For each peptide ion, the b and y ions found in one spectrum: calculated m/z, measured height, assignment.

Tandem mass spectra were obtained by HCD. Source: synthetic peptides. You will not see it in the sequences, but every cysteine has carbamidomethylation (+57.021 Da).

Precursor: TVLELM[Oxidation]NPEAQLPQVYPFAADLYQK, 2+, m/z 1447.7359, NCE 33
147.113 6 y1
201.123 16 b2
275.171 10 y2
314.207 12 b3
438.235 13 y3
443.250 20 b4
551.319 20 y4
666.346 14 y5
703.370 9 b6
737.383 22 y6
808.420 20 y7
817.412 11 b7
955.488 6 y8
1043.508 7 b9
1052.541 100 y9
1114.545 4 b10
1215.604 34 y10
1314.673 8 y11
1355.688 8 b12
1539.784 73 y13
1652.868 12 y14
1851.964 5 y16

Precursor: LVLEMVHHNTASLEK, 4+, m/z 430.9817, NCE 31
147.113 100 y1
213.160 85 b2
238.639 2 y4^2
276.155 32 y2
326.244 2 b3
389.239 28 y3
422.880 4 y11^3
450.233 31 y8^2
455.286 7 b4
476.271 52 y4
480.260 5 b8^2
503.589 31 y13^3
518.762 45 y9^2
547.309 35 y5
568.296 35 y10^2
586.327 29 b5
633.817 55 y11^2
648.356 6 y6
666.840 1 b12^2
685.395 11 b6
698.338 75 y12^2
754.880 27 y13^2
762.399 14 y7
899.458 14 y8
959.513 3 b8
1036.517 15 y9

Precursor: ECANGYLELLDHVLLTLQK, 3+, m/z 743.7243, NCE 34
147.113 67 y1
275.171 60 y2
290.081 89 b2
361.118 13 b3
388.255 60 y3
476.303 19 y8^2
489.303 100 y4
533.816 13 y9^2
590.358 19 y10^2
602.387 62 y5
646.900 35 y11^2
695.245 3 b6
711.422 49 y12^2
715.471 92 y6
767.964 61 y13^2
814.540 50 y7
849.495 16 y14^2
878.006 34 y15^2
935.028 22 y16^2
951.599 68 y8
970.546 12 y17^2
1066.625 82 y9
1179.710 79 y10
1292.794 46 y11
1421.836 48 y12
1534.920 21 y13

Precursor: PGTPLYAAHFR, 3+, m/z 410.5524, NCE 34
155.081 48 b2
175.119 100 y1
230.127 30 y3^2
256.129 30 b3
265.645 8 y4^2
322.187 32 y2
353.182 10 b4
382.696 9 y6^2
459.246 41 y3
466.266 21 b5
530.283 46 y4
601.320 87 y5
764.384 86 y6
877.468 46 y7
974.521 11 y8

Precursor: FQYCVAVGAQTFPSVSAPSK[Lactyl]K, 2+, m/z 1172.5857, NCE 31
147.113 8 y1
276.134 62 b2
347.229 10 y2
434.261 4 y3
439.198 21 b3
531.314 100 y4
602.351 19 y5
689.383 47 y6
698.297 7 b5
788.451 7 y7
873.475 1 y17^2
875.483 5 y8
925.424 13 b8
953.491 1 y18^2
972.536 97 y9
996.461 2 b9
1119.604 30 y10
1220.652 21 y11
1225.567 1 b11
1348.711 11 y12
1419.748 9 y13
1476.769 71 y14
1575.838 25 y15
1646.875 23 y16
1745.943 4 y17

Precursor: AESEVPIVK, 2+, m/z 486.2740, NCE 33
147.113 28 y1
201.087 49 b2
246.181 29 y2
288.119 4 b3
359.265 3 y3
456.318 100 y4
555.386 26 y5
684.429 11 y6
771.461 71 y7

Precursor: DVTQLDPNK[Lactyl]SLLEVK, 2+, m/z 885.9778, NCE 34
147.113 29 y1
215.103 62 b2
246.181 20 y2
316.150 23 b3
375.224 8 y3
444.209 14 b4
488.308 18 y4
550.322 13 y9^2
557.293 10 b5
601.392 14 y5
688.424 25 y6
888.540 8 y7
1002.583 9 y8
1099.636 100 y9
1214.663 48 y10
1327.747 21 y11

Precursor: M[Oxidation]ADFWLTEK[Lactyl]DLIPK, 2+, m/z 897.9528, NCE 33
147.113 20 y1
219.080 56 b2
244.166 100 y2
334.107 72 b3
357.250 11 y3
470.334 8 y4
481.175 26 b4
585.361 8 y5
667.254 16 b5
780.339 8 b6
785.477 11 y6
914.519 9 y7
1015.567 36 y8
1128.651 34 y9
1314.730 19 y10
1325.572 3 b10
1461.799 6 y11
1576.826 4 y12

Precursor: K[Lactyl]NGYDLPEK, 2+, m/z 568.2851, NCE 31
147.113 50 y1
268.129 1 b4^2
276.155 8 y2
315.166 27 b2
372.188 11 b3
373.208 100 y3
486.292 23 y4
495.232 7 b8^2
535.251 2 b4
601.319 8 y5
650.278 13 b5
763.362 1 b6
764.383 4 y6
821.404 70 y7
935.447 26 y8
989.457 6 b8

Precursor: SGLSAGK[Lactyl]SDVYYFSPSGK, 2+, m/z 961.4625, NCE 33
145.061 4 b2
147.113 37 y1
204.134 13 y2
258.145 34 b3
291.166 15 y3
345.177 20 b4
388.219 100 y4
416.214 13 b5
475.251 60 y5
569.275 53 b11^2
622.320 29 y6
785.383 32 y7
789.378 11 y14^2
875.411 4 b9
948.446 30 y8
1047.515 12 y9
1162.542 18 y10
1249.573 36 y11
1449.690 9 y12
1506.711 19 y13
1577.748 7 y14
1664.780 5 y15

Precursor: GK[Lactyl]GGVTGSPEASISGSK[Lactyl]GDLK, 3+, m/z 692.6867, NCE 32
147.113 49 y1
258.145 30 b2
260.197 29 y2
315.166 26 b3
358.682 1 b8^2
360.200 1 y6^2
432.245 29 y4
471.256 26 b5
471.730 3 b10^2
488.769 4 y9^2
532.285 6 y10^2
550.765 6 b12^2
572.304 13 b6
629.325 13 b7
632.361 19 y5
679.333 1 b15^2
680.851 18 y13^2
716.357 20 b8
719.393 10 y6
724.367 2 y14^2
752.878 44 y15^2
776.415 41 y7
863.447 100 y8
881.447 9 y18^2
942.453 21 b10
976.531 27 y9
1013.490 13 b11
1063.563 23 y10
1100.522 7 b12
1134.600 19 y11
1263.643 3 y12
1360.695 7 y13
1504.749 6 y15

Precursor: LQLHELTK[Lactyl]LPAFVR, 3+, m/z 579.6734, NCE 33
175.119 21 y1
242.150 28 b2
274.187 4 y2
295.176 17 y5^2
421.256 10 y3
492.293 14 y4
502.300 4 y8^2
589.346 100 y5
621.336 9 b5
702.430 8 y6
734.420 9 b6
835.467 9 b7
902.546 3 y7
1035.583 8 b8